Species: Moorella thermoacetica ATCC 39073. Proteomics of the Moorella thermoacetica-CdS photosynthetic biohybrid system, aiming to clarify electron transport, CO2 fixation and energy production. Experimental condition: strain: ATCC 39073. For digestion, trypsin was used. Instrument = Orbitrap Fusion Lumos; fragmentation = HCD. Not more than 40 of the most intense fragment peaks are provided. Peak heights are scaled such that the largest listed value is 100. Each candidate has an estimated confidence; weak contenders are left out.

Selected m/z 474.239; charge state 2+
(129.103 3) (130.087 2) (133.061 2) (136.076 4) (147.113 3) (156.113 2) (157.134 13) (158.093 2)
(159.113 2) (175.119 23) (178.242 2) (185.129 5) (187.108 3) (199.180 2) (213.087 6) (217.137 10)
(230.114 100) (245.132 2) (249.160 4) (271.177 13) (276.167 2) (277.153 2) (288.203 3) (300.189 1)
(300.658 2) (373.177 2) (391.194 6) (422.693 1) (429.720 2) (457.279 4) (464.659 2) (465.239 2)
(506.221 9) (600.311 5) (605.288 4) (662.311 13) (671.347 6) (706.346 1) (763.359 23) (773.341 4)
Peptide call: ALTGVDTDR
Chance of being right: 0.90
Mods: none | Chemical formula: C38H66N12O16 | Matched intensity: 35% | Bond coverage: 6 of 8 | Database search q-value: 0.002 | Residues whose order the peaks leave open: A1-L2, T7-D8
Peak assignments:
a2+	157.134
y1-NH3+	158.093
y1+	175.119
b2+	185.129
y3+	391.194
y8-H2O++	429.720
parent-H2O++	465.239
y4+	506.221
y5+	605.288
y6+	662.311
y7+	763.359